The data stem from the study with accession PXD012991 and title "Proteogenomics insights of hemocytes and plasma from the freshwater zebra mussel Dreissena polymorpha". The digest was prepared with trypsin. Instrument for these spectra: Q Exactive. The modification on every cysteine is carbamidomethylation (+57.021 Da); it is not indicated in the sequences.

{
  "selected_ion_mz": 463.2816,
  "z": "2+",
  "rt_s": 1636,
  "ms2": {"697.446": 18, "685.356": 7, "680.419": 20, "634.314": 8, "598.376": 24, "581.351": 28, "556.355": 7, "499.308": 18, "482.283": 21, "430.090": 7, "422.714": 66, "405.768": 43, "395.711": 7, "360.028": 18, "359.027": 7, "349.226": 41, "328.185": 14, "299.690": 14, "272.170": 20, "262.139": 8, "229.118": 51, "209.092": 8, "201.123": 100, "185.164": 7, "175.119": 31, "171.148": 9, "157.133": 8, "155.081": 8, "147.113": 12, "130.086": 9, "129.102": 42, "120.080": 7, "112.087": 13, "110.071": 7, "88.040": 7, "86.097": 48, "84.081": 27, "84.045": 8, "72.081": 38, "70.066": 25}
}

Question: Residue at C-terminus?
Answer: It is arginine (R).

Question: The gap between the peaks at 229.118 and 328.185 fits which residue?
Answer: Measured gap 99.067 versus residue mass 99.068: a match to valine (V).

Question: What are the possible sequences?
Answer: DIVVARPR (prob. 0.99)

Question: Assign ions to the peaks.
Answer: 70.066 (immonium P); 72.081 (immonium V); 86.097 (immonium L/I); 88.040 (a1); 112.087 (immonium R-NH3); 175.119 (y1); 201.123 (a2); 229.118 (b2); 272.170 (y2); 299.690 (y5 2+); 328.185 (b3); 349.226 (y6 2+); 405.768 (y7 2+); 482.283 (y4-NH3); 499.308 (y4); 581.351 (y5-NH3); 598.376 (y5); 680.419 (y6-NH3); 697.446 (y6)

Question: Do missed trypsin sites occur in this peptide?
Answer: None were missed.